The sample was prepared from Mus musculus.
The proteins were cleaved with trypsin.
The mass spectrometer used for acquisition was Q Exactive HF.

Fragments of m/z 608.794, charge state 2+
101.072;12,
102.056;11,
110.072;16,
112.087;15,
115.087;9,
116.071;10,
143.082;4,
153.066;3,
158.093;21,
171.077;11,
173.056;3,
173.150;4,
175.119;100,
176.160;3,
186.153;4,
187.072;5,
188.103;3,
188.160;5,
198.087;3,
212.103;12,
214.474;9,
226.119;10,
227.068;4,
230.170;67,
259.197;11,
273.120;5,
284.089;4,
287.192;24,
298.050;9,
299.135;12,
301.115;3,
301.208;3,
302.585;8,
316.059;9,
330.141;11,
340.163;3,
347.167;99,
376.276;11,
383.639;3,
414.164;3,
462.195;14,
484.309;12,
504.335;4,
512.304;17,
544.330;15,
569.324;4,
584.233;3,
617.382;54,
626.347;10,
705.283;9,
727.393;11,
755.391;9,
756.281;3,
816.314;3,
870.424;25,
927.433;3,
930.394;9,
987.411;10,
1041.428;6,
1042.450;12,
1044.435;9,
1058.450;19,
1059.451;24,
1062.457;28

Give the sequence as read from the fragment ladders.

Precursor m/z 608.794, charge 2+, neutral mass 1215.573 Da.

y series read C-terminus first; origin at water plus a proton (19.018):
y1 175.119: +156.101 = R
y3 347.167: +172.048 = a gap, perhaps D + G
y4 462.195: +115.028 = D
y 705.283: +243.088 = a gap, perhaps D + Q, or E + N, or G + W
y 930.394: +225.111 = a gap, perhaps P + Q
MH+ exceeds the last y ion by 286.19, corresponding to G with the terminal +229.16

With a proton (1.007) as the starting point, the b ladder from the N-terminus reads:
b1 287.192: +286.185 = G with the terminal +229.16
b3 512.304: +225.112 = a gap, perhaps P + Q
b4 569.324: +57.020 = G
b5 626.347: +57.023 = G
b6 755.391: +129.044 = E
b7 870.424: +115.033 = D
b8 927.433: +57.009 = G
The last b ion falls 271.14 short of MH+ minus water, which corresponds to a gap, perhaps D + R

Across the two ladders, b 927.433 to the complement of y 175.119: 115.04 = D

These singly charged ions give only part of the sequence: (tmt)-G[gap 225.112]GGEDGDR.

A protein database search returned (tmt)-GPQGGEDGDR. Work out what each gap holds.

- PQ: calculated 225.111, observed 225.112
The peptide's calculated mass is 1215.568 Da.

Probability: 0.99
Peak labels: 175.12 -> y1; 347.17 -> y3; 462.20 -> y4; 705.28 -> y7; 930.39 -> y9; 287.19 -> b1; 512.30 -> b3; 569.32 -> b4; 626.35 -> b5; 755.39 -> b6; 870.42 -> b7; 927.43 -> b8; 158.09 -> y1-NH3; 273.12 -> y2-NH3; 330.14 -> y3-NH3; 816.31 -> y8-NH3; 259.20 -> a1; 484.31 -> a3; 727.39 -> a6; 173.06 -> int DG; 187.07 -> int GE; 226.12 -> int PQ; 340.16 -> int PQGG; 584.23 -> int PQGGED; 101.07 -> immonium Q; 102.06 -> immonium E; 112.09 -> immonium R-NH3; 230.17 -> whole tag